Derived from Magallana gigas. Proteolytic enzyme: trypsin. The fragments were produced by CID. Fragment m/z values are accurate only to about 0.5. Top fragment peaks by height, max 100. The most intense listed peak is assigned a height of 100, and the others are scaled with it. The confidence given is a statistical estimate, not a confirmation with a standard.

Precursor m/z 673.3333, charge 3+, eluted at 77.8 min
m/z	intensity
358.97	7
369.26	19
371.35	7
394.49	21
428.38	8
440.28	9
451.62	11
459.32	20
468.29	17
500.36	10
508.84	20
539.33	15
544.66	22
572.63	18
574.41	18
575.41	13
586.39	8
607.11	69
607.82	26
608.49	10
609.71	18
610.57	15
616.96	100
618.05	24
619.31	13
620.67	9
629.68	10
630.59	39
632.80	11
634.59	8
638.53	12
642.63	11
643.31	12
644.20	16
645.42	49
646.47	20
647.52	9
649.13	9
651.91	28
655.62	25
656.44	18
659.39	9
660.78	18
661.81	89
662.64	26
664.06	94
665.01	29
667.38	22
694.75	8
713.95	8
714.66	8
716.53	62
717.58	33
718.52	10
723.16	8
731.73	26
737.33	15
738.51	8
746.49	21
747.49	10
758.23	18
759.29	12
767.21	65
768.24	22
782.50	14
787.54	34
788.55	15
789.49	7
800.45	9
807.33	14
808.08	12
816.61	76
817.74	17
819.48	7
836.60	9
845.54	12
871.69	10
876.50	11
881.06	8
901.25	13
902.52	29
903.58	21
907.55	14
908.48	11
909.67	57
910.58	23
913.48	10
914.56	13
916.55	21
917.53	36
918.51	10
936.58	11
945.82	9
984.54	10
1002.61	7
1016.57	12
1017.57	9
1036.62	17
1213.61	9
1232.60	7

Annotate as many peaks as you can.
358.97 = y7++ | 371.35 = y3-NH3+ | 459.32 = y4+ | 468.29 = b5-H2O+ | 508.84 = y10++ | 544.66 = y11++ or y16+++ | 574.41 = y5+ | 607.11 = y18+++ or b12-H2O++ | 630.59 = y19+++ | 645.42 = y6+ | 646.47 = y6+ isotope | 651.91 = b13++ | 713.95 = b15-H2O++ | 716.53 = y7+ | 717.58 = y7+ isotope | 731.73 = y14++ | 767.21 = y15++ | 787.54 = y8+ | 788.55 = y8+ isotope | 800.45 = b8+ | 816.61 = y16++ | 881.06 = y17++ | 902.52 = y9+ | 903.58 = y9+ isotope | 909.67 = y18++ | 913.48 = b9-H2O+ | 1002.61 = b10+ | 1016.57 = y10+ | 1017.57 = y10+ isotope

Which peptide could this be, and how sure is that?
EAGEVAKDMANDAAADALKK
How sure: high

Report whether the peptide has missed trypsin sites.
2, after K7 and K19.

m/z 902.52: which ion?
Ion: y9+. m/z: 902.52. Corresponds to the last 9 residues (DAAADALKK), charge 1+.